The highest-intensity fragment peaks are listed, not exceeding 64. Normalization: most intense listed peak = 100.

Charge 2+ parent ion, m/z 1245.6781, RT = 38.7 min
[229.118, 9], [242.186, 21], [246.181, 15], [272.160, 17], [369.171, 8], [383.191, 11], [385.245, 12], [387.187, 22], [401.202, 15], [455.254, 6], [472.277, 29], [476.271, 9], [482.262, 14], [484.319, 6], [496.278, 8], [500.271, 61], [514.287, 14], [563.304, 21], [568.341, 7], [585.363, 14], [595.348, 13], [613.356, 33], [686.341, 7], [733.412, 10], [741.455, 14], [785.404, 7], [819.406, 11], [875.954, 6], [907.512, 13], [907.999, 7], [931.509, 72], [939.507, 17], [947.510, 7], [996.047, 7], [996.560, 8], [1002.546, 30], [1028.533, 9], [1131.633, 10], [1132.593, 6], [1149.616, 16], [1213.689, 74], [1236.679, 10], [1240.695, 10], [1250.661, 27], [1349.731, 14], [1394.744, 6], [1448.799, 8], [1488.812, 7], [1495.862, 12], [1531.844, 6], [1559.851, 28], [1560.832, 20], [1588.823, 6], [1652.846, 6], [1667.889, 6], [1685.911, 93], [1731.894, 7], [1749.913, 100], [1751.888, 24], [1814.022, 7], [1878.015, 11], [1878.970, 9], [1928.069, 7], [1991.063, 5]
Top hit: VETGILKPGM[+15.9949]VVTFAPTGLSTEVK - very strong, 99%
Calculated monoisotopic mass: 2489.3451 Da
Bond coverage: 16 of 23
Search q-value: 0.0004
Neutral mass: 2489.342 Da
Fragment ions:
[229.118, 9] b2, [242.186, 21] int(LK), [246.181, 15] y2, [272.160, 17] int(TGI), [369.171, 8] none, [383.191, 11] none, [385.245, 12] int(TGIL), [387.187, 22] b4, [401.202, 15] int(ETGI), [455.254, 6] none, [472.277, 29] a5, [476.271, 9] y4, [482.262, 14] b5-H2O, [484.319, 6] none, [496.278, 8] none, [500.271, 61] b5, [514.287, 14] none, [563.304, 21] y5, [568.341, 7] none, [585.363, 14] a6, [595.348, 13] b6-H2O, [613.356, 33] b6, [686.341, 7] none, [733.412, 10] y7, [741.455, 14] b7, [785.404, 7] none, [819.406, 11] none, [875.954, 6] none, [907.512, 13] y18-CH4SO²⁺, [907.999, 7] none, [931.509, 72] y9, [939.507, 17] y18²⁺, [947.510, 7] none, [996.047, 7] y19²⁺, [996.560, 8] none, [1002.546, 30] y10, [1028.533, 9] none, [1131.633, 10] y22²⁺, [1132.593, 6] y11-NH3, [1149.616, 16] y11, [1213.689, 74] precursor-CH4SO²⁺, [1236.679, 10] precursor-H2O²⁺, [1240.695, 10] b12, [1250.661, 27] y12, [1349.731, 14] y13, [1394.744, 6] none, [1448.799, 8] y14, [1488.812, 7] b14, [1495.862, 12] none, [1531.844, 6] y15-CH4SO, [1559.851, 28] b15, [1560.832, 20] none, [1588.823, 6] none, [1652.846, 6] y16, [1667.889, 6] none, [1685.911, 93] y17-CH4SO, [1731.894, 7] y17-H2O, [1749.913, 100] y17, [1751.888, 24] none, [1814.022, 7] none, [1878.015, 11] y18, [1878.970, 9] none, [1928.069, 7] b19, [1991.063, 5] none

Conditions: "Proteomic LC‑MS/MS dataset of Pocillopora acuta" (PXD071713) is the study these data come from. The analysed material came from Pocillopora acuta. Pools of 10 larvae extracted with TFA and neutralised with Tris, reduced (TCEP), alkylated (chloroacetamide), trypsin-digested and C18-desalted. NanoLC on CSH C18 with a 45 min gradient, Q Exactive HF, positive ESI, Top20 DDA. Experimental condition: material: whole larvae (pool of 10); time: planula larva. Digested with trypsin. The measurements used Q Exactive HF as the mass spectrometer and HCD for fragmentation.